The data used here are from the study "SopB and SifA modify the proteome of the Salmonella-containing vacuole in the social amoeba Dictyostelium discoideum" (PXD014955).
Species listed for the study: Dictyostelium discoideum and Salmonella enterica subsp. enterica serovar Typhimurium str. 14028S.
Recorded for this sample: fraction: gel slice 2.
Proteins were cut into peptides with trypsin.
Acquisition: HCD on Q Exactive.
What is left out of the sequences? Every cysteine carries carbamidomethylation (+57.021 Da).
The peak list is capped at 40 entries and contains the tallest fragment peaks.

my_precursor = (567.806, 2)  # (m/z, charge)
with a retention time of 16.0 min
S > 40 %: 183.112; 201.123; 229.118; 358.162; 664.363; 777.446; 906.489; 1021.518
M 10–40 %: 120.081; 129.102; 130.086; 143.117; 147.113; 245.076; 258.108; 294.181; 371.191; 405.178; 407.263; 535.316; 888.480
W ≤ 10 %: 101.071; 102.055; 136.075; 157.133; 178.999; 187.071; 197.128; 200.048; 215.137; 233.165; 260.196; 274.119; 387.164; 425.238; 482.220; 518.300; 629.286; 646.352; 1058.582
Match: LDEIEQFIK
Confidence in the match: 0.99
Molecular formula: C52H83N11O17
Calculated mass: 1133.5968 Da
Explained intensity: 80%
Bonds covered: 8 of 8
From protein: Poly [ADP-ribose] polymerase (DDB_G0289141, Q54HY5)
Residues: 911-919
Ion assignments:
- 147.113: y1
- 260.196: y2
- 407.263: y3
- 535.316: y4
- 664.363: y5
- 777.446: y6
- 906.489: y7
- 1021.518: y8
- 229.118: b2
- 358.162: b3
- 129.102: y1-18
- 130.086: y1-17
- 518.300: y4-17
- 646.352: y5-18
- 888.480: y7-18
- 201.123: a2
- 245.076: internal DE
- 258.108: internal EQ
- 371.191: internal IEQ
- 387.164: internal EQF-18
- 405.178: internal EQF
- 101.071: imm Q
- 102.055: imm E
- 120.081: imm F